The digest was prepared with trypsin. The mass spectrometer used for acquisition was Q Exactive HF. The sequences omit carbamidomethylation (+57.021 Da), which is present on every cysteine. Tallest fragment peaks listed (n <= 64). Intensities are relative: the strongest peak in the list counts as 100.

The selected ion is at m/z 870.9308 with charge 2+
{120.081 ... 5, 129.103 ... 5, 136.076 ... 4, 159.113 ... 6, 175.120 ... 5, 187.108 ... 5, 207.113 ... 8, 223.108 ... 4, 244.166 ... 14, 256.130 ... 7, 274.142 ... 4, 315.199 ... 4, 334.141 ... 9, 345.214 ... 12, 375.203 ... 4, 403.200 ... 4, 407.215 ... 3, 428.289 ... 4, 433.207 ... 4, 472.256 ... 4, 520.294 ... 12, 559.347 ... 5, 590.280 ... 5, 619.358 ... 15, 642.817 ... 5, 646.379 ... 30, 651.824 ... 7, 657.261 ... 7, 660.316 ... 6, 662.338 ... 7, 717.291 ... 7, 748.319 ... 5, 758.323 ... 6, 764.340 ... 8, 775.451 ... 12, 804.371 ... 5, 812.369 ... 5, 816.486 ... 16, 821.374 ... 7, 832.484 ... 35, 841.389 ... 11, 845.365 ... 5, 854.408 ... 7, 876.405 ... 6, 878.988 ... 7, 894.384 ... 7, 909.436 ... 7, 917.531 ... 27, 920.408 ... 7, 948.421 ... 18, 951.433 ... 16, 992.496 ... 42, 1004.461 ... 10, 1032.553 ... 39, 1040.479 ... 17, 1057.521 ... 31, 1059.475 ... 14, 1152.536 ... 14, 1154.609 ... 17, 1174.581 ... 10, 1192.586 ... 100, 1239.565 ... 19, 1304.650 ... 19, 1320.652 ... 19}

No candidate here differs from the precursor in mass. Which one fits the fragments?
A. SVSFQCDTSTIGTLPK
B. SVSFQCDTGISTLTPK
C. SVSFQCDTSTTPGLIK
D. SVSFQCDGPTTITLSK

Answer B: SVSFQCDTGISTLTPK. b and y ions matched: 8 for A, 11 for B, 7 for C and 6 for D.

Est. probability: 99%
Identified fragments: 1192.586: y11, 1032.553: y10, 646.379: y6, 917.531: y9, 1320.652: y12, 816.486: y8, 244.166: y2, 345.214: y3, 1174.581: y11-H2O, 651.824: y12-H2O^2+, 256.130: b3-H2O, 159.113: a2, 559.347: y5, 129.103: y1-H2O, 120.081: imm F, 187.108: b2, 403.200: b4-H2O, 274.142: b3